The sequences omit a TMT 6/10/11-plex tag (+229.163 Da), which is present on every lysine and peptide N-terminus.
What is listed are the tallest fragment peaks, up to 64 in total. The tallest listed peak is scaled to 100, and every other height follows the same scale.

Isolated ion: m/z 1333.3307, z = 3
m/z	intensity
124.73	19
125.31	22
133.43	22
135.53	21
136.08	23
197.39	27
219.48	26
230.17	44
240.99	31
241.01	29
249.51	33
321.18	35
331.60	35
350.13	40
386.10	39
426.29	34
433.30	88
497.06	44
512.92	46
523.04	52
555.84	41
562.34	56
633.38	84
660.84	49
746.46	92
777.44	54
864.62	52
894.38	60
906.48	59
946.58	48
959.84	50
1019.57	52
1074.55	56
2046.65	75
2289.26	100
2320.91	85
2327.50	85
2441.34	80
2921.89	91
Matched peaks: 136.08 is Imm-Y, 230.17 is tag ion, 350.13 is internal ADY, 433.30 is y2, 562.34 is y3, 633.38 is y4, 746.46 is y5, 777.44 is b5, 906.48 is b6, 946.58 is y7, 1019.57 is b7
ID: LDYGVELQDTVMMGADYYQTESEIASLLAEGK
Confidence: fairly high, 90%
Chemical formula: C170[13C]8H279N37[15N]2O60S2; Calculated mass: 3996.9630 Da; Precursor error: +1.8 ppm; Bond coverage: 8 of 31; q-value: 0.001; Observed mass: 3996.970 Da; Residues the ladder does not order: L1-V5, Q8-A25, S26-L27, G31-K32

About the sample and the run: Derived from Lathyrus oleraceus subsp. oleraceus. Yellow pea seeds were treated with radio frequency processing and the protein isolate was analysed by TMT-labelled global proteomics. Runs are fractions of two TMT plexes; the mixed conditions are labelled within each run. Digestion enzyme: trypsin. Spectrometer: Q Exactive.